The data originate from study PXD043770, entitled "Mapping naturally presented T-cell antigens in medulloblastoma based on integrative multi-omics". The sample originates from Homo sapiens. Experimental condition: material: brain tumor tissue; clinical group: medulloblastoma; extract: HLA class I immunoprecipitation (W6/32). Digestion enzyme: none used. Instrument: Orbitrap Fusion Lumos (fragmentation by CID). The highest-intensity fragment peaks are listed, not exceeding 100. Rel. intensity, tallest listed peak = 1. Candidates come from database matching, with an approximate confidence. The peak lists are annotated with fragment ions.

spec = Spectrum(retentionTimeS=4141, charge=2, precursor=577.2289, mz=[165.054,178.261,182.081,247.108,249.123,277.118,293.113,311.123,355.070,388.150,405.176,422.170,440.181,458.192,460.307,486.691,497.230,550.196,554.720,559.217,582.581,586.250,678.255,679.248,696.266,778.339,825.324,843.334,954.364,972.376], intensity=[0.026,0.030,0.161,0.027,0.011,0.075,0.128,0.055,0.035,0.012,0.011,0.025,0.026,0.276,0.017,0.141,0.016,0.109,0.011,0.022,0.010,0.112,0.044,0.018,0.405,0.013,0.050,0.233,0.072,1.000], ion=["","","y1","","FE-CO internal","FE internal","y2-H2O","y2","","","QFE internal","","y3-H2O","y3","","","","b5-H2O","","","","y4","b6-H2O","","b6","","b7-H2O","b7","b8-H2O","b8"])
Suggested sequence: M(ox)TDGFQFEY - confident, 99%
Precursor mass error: -0.1 ppm
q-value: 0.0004
Protein match: Collagen alpha-1(I) chain (COL1A1, P02452)